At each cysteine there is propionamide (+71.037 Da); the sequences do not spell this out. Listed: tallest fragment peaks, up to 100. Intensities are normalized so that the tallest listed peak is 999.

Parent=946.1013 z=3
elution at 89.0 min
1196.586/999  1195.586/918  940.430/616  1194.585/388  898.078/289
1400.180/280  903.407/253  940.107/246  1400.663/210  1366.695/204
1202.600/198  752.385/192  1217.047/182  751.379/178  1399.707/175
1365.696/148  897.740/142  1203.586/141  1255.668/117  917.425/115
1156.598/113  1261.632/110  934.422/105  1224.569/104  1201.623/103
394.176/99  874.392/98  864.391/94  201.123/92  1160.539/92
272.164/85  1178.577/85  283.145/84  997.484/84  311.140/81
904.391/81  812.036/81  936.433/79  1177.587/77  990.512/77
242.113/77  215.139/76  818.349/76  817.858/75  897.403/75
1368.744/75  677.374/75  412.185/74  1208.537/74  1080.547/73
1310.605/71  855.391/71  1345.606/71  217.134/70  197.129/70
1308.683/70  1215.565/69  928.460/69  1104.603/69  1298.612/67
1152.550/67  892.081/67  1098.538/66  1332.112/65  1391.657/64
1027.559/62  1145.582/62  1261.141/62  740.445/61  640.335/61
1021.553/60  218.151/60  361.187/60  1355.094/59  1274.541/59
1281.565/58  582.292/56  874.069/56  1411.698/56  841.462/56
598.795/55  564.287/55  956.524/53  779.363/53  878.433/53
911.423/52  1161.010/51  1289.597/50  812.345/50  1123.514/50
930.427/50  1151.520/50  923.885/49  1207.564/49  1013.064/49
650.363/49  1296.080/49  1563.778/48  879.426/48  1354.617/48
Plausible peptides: no reliable match
Measured neutral mass: 2835.282 Da

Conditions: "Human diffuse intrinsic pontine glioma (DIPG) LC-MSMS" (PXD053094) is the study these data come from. The biological material was derived from Homo sapiens. Experimental condition: material: anti-Flag immunoprecipitate from whole-cell lysate; extract: Flag affinity pull-down, SDS-PAGE gel bands. Protease: trypsin. The peptide ions were fragmented by HCD; the mass spectrometer was Q Exactive HF.